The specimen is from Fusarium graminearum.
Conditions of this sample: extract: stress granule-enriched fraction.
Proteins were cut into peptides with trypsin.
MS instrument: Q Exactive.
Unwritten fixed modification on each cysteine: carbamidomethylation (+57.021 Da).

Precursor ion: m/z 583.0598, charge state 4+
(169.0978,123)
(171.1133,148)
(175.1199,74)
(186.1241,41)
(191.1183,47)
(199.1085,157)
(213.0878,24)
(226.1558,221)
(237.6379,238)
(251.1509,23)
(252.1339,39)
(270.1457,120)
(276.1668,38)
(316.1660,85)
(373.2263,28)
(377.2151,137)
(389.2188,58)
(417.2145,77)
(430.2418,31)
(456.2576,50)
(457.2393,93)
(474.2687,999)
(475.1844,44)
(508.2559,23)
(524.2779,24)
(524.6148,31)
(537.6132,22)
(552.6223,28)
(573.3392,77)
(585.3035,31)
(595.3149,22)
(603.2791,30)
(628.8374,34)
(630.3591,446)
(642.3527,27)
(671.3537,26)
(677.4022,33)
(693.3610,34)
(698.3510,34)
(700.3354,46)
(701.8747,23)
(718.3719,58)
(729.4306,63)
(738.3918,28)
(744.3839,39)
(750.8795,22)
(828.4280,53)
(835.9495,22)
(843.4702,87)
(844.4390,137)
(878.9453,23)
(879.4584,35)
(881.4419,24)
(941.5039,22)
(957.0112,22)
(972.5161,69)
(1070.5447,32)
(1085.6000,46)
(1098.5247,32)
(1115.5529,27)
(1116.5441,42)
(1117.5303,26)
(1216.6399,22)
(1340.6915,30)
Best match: TPAFPKPDFDKLENVGVPTTR [near certain]
Elemental formula: C106H165N27O32
Calculated mass: 2328.2114 Da
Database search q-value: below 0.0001
Protein: Sphingolipid C9-methyltransferase 2 (MT2, I1RNL0)
Location: 17-37
Taxon: Gibberella zeae
Measured neutral mass: 2328.210 Da
Order taken from the database: T1-P2, P5-K6, P7-D8, F9-D10
Assignments: {"169.0978": "int PA", "171.1133": "a2", "175.1199": "y1", "199.1085": "b2", "213.0878": "int PD", "226.1558": "int PK", "237.6379": "y4^2", "252.1339": "b3-H2O", "270.1457": "b3", "276.1668": "y2", "316.1660": "int PAF", "373.2263": "int FPK", "377.2151": "y3", "389.2188": "a4", "417.2145": "b4", "456.2576": "y4-H2O", "457.2393": "y4-NH3", "474.2687": "y4", "475.1844": "int PDFD", "573.3392": "y5", "585.3035": "int PKPDF", "603.2791": "int PDFDK", "630.3591": "y6", "700.3354": "int PKPDFD", "729.4306": "y7", "738.3918": "y13^2", "843.4702": "y8", "844.4390": "y15^2", "878.9453": "b16^2", "957.0112": "y17^2", "972.5161": "y9", "1085.6000": "y10", "1098.5247": "b10-H2O", "1116.5441": "b10", "1340.6915": "b12-NH3"}